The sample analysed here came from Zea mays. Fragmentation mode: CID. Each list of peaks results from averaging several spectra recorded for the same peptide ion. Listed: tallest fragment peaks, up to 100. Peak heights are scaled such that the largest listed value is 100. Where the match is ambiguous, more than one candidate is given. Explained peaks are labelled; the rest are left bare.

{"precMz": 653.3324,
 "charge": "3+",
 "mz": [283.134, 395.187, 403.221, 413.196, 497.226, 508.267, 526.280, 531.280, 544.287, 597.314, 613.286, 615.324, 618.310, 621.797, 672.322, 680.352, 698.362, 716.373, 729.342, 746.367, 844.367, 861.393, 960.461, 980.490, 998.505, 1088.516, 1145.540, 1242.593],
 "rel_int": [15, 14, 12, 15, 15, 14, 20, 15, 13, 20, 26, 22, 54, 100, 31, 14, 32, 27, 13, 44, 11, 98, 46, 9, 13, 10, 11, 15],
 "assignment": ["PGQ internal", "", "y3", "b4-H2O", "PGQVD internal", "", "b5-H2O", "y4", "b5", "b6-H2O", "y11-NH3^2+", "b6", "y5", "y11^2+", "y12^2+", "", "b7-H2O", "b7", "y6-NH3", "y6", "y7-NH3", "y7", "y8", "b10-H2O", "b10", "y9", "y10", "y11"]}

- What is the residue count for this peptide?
  The peptide is 18 residues long.

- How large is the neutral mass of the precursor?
  First m/z − 1.00728, then × 3: 1956.975 Da.

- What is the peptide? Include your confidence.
  ELTSLATPGQVDQSQLDR (99%)

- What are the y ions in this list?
  y3, y4, y5, y6, y7, y8, y9, y10, y11 and y12.

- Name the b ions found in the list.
  b5, b6, b7 and b10.